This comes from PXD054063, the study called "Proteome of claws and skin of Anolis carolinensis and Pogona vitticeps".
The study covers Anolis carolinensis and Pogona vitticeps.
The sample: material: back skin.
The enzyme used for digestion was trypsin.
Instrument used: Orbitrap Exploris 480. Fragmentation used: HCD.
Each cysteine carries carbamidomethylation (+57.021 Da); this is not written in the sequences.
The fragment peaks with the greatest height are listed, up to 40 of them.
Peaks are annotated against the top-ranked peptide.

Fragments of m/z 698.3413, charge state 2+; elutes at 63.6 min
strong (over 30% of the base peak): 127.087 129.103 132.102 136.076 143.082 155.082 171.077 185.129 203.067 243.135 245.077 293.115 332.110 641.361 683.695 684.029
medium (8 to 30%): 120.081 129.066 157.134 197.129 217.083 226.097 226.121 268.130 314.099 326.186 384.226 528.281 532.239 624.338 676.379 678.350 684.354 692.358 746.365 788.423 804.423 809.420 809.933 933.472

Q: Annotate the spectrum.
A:
132.102	y1
185.129	b2
384.226	b4
528.281	b6
641.361	b7
804.423	b8
933.472	b9
243.135	y2-H2O
624.338	b7-NH3
157.134	a2
314.099	int. ESD-H2O
332.110	int. ESD
136.076	immonium Y

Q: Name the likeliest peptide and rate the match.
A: LAAQSGLYESDEL [99%]

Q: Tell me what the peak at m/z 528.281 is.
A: Assignment for m/z 528.281: b6, i.e. the first 6 residues (LAAQSG), charge 1+.

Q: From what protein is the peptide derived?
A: Myotilin (MYOT, G1KTJ0, Anolis carolinensis), residues 576 to 588; number of other genes with the same peptide: 1.